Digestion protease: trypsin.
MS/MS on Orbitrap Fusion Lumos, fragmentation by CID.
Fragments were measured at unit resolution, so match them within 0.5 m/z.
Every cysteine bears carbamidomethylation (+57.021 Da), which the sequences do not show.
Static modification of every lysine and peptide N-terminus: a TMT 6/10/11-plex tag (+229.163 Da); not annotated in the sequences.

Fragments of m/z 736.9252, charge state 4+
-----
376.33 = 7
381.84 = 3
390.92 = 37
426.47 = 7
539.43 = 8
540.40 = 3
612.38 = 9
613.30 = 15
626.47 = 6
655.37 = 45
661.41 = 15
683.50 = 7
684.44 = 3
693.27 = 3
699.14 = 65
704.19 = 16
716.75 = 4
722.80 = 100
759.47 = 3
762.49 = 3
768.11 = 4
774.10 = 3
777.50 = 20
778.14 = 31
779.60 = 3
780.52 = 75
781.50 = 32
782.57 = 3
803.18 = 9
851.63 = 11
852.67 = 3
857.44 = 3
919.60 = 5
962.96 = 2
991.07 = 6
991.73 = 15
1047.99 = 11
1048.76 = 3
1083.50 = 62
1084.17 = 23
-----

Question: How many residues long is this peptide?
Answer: Its length is 22 residues.

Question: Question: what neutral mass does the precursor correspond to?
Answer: 2943.672 Da, found by subtracting 1.00728 from the m/z and multiplying the difference by 4.

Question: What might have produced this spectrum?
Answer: KPPNLEGIVFPGESGLAPGSYK, firm, 99%

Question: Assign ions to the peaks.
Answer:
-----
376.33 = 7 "y1"
381.84 = 3 "n/a"
390.92 = 37 "y5++"
426.47 = 7 "y6++"
539.43 = 8 "y2"
540.40 = 3 "y2 isotope"
612.38 = 9 "n/a"
613.30 = 15 "n/a"
626.47 = 6 "y3"
655.37 = 45 "n/a"
661.41 = 15 "n/a"
683.50 = 7 "y4"
684.44 = 3 "n/a"
693.27 = 3 "n/a"
699.14 = 65 "n/a"
704.19 = 16 "b9++"
716.75 = 4 "n/a"
722.80 = 100 "n/a"
759.47 = 3 "n/a"
762.49 = 3 "y5-H2O"
768.11 = 4 "n/a"
774.10 = 3 "n/a"
777.50 = 20 "b10++"
778.14 = 31 "n/a"
779.60 = 3 "n/a"
780.52 = 75 "y5"
781.50 = 32 "y5 isotope"
782.57 = 3 "n/a"
803.18 = 9 "n/a"
851.63 = 11 "y6"
852.67 = 3 "y6 isotope"
857.44 = 3 "n/a"
919.60 = 5 "n/a"
962.96 = 2 "n/a"
991.07 = 6 "b15++"
991.73 = 15 "n/a"
1047.99 = 11 "b16++"
1048.76 = 3 "n/a"
1083.50 = 62 "b17++"
1084.17 = 23 "n/a"
-----

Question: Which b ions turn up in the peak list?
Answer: b9, b10, b15, b16 and b17.

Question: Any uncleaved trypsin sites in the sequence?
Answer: None present.